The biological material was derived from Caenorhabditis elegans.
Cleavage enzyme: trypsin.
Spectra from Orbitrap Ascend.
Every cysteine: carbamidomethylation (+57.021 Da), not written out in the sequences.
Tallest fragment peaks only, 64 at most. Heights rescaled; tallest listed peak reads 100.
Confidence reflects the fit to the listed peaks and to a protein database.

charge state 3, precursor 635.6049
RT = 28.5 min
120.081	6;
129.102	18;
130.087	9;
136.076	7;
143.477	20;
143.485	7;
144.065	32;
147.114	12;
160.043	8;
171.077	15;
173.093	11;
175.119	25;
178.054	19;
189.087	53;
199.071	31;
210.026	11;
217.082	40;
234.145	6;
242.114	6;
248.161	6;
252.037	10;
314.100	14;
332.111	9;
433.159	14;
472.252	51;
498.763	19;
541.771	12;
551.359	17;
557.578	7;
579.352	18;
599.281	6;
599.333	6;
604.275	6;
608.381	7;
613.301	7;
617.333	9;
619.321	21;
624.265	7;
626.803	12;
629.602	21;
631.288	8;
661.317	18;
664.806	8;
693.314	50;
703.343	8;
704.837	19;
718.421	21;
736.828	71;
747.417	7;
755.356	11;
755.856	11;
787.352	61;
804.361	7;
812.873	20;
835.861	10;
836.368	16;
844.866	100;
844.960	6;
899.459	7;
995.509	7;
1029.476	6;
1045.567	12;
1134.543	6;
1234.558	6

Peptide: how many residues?
Residue count: 17.

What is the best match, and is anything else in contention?
DTDTSGMDSTM(ox)KFPAER
Posterior probability: 99%
Also possible: -

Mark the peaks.
844.866 is y(15)++, 736.828 is y(13)++, 787.352 is y(14)++, 189.087 is a(2), 472.252 is y(4), 693.314 is y(12)++, 217.082 is b(2), 199.071 is b(2)-H2O, 175.119 is y(1), 629.602 is p-H2O+++, 619.321 is y(5), 812.873 is y(15)-CH4SO++, 661.317 is y(12)-CH4SO++, 836.368 is y(15)-NH3++, 314.100 is b(3)-H2O, 433.159 is b(4), 541.771 is y(9)++, 755.856 is y(14)-CH4SO++ isotope, 755.356 is y(14)-CH4SO++, 835.861 is y(15)-H2O++, 332.111 is b(3), 664.806 is y(11)++, 995.509 is y(8), 747.417 is y(6), 599.281 is y(10)++, 120.081 is Imm-F

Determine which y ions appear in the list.
y1, y4, y5, y6, y8, y9, y10, y11, y12, y13, y14 and y15.